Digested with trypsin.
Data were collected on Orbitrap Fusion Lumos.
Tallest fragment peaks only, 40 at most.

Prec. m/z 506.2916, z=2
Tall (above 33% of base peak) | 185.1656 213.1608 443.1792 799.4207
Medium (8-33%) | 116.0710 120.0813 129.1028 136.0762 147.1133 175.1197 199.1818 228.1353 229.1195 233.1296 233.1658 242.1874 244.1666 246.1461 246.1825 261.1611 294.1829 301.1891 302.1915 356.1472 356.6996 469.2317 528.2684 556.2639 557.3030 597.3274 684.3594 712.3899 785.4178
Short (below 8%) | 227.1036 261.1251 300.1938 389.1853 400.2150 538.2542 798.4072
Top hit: LVSPEELKP
Confidence: fairly confident, 95%
PTMs: none
Mass error: +3.8 ppm
Share of listed intensity explained: 55%
Bond coverage: 4 of 8
Neutral mass: 1010.569 Da
Cleavage: one end was not made by the enzyme
Interpreted peaks: y1 at 116.0710 | a2 at 185.1656 | b2 at 213.1608 | PE internal at 227.1036 | LK internal at 242.1874 | y2 at 244.1666 | b3 at 300.1938 | PEE internal at 356.1472 | y6^2 at 356.6996 | y7^2 at 400.2150 | SPEE internal at 443.1792 | PEEL internal at 469.2317 | y5-H2O at 597.3274 | y6 at 712.3899 | y7 at 799.4207